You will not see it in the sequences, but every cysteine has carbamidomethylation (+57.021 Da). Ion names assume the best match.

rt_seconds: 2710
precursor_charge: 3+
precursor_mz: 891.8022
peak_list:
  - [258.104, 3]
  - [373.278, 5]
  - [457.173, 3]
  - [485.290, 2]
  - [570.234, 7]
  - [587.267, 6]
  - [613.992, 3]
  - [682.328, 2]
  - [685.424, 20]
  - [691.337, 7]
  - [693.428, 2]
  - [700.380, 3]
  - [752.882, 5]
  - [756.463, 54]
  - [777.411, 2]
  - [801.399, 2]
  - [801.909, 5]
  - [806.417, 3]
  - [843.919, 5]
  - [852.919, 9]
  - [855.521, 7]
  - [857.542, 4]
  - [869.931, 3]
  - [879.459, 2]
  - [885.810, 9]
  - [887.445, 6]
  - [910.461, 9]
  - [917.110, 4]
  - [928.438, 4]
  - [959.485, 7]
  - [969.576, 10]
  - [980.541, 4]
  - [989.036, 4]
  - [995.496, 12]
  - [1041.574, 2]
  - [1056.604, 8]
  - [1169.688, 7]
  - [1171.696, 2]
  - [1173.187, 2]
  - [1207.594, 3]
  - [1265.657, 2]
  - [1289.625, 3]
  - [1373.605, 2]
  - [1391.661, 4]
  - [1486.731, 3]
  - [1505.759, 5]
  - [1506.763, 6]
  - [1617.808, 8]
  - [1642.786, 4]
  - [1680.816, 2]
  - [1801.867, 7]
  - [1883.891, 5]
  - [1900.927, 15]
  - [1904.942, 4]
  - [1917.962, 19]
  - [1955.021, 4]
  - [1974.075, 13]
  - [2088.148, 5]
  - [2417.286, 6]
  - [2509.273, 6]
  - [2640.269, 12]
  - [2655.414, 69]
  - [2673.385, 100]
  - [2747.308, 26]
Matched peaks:
* 373.28 = y3
* 685.42 = y6
* 756.46 = y7
* 855.52 = y8
* 969.58 = y9
* 485.29 = y9^2
* 1056.60 = y10
* 1169.69 = y11
* 1974.08 = y18
* 258.10 = b2
* 587.27 = b5
* 928.44 = b8
* 1391.66 = b12
* 752.88 = b13^2
* 1617.81 = b14
* 852.92 = b15^2
* 1917.96 = b17
* 959.49 = b17^2
* 1207.59 = b22^2
* 570.23 = b5-NH3
* 682.33 = b6-H2O
* 1486.73 = b13-H2O
* 843.92 = b15-H2O^2
* 1801.87 = b16-NH3
* 1900.93 = b17-NH3
* 2509.27 = b23-H2O
* 885.81 = parent-H2O^3
Matches:
- QESELINNKDYGLLSNVAPSQIIK, firm, 99%
Modified residues: none | Formula: C117H193N31O40 | Calculated monoisotopic mass: 2672.4021 Da | Intensity explained: 42% | Bonds covered: 13 of 23 | Order taken from the database: Q1-E2, S3-L5, K9-G12, P19-Q21, I23-K24

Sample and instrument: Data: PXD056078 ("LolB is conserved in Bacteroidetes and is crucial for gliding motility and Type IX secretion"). Material from Flavobacterium johnsoniae was analysed. Protease for the digest: trypsin. Acquired on timsTOF Pro.